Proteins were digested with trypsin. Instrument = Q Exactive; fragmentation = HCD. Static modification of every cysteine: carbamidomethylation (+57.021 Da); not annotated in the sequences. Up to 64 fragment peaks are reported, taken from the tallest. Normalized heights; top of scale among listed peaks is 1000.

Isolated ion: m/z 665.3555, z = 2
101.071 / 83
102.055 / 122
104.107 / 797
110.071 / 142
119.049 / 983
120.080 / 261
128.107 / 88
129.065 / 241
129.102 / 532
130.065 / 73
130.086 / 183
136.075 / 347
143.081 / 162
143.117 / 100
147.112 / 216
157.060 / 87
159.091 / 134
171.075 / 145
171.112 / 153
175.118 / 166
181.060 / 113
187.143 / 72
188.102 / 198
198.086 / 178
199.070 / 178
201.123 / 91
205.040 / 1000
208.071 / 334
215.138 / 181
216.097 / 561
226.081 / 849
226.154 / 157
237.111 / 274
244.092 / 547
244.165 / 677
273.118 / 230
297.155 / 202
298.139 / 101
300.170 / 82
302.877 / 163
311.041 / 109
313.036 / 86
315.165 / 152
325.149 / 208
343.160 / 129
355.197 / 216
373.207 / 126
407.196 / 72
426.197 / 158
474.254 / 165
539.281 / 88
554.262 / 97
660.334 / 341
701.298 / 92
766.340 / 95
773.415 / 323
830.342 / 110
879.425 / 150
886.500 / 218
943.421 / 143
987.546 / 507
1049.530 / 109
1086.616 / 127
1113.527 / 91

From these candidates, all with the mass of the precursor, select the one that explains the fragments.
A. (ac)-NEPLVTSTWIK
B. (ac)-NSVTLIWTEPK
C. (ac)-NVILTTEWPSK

The answer is B.

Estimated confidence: highly likely
Peak identities: 102.055 = immonium E, 129.065 = a(1), 129.102 = y(1)-H2O, 130.086 = y(1)-NH3, 147.112 = y(1), 157.060 = b(1), 159.091 = immonium W, 187.143 = TL-CO internal, 201.123 = VT internal, 215.138 = TL internal, 216.097 = a(2), 226.081 = b(2)-H2O, 226.154 = y(2)-H2O, 244.092 = b(2), 244.165 = y(2), 300.170 = IW internal, 315.165 = a(3), 325.149 = b(3)-H2O, 343.160 = b(3), 355.197 = y(3)-H2O, 373.207 = y(3), 426.197 = b(4)-H2O, 474.254 = y(4), 539.281 = b(5)-H2O, 660.334 = y(5), 773.415 = y(6), 886.500 = y(7), 987.546 = y(8), 1086.616 = y(9)